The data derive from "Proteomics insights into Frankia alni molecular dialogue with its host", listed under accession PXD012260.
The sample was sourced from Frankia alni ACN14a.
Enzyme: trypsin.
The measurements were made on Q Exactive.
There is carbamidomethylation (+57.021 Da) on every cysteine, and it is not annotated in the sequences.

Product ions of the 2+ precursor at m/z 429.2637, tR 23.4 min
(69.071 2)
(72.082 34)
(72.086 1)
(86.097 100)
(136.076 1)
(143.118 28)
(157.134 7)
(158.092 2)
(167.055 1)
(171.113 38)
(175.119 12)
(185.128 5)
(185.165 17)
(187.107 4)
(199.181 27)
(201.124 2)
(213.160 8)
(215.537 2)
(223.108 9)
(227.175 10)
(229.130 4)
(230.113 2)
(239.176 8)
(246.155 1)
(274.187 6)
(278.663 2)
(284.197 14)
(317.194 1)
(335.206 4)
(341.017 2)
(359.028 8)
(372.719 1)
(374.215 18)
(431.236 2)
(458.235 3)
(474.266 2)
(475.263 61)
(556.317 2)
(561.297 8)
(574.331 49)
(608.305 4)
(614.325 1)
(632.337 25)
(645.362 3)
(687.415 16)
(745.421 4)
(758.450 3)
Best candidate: VAIVTGAAR
Assignment confidence: medium, 65%
Alternative assignments: VALVTGAAR [very low, 35%]
Measured neutral mass: 856.513 Da
Peak identities, taking the likeliest candidate:
immonium V 72.082
immonium L/I 86.097
a2 143.118
internal AI-CO 157.134
y1-NH3 158.092
b2 171.113
y1 175.119
internal AI 185.128
internal IV-CO 185.165
internal VT 201.124
internal IV 213.160
y2-NH3 229.130
internal TGA 230.113
y2 246.155
y6-H2O++ 278.663
b3 284.197
y3 317.194
y7-H2O++ 335.206
y4 374.215
y5-NH3 458.235
y5 475.263
y6-H2O 556.317
y6 574.331
y7 687.415
y8 758.450
Apparently also in the isolation window: ILASAEVR [z=2] - b2 227.175, y2 274.187, y4 474.266, y5 561.297, y6 632.337, y7 745.421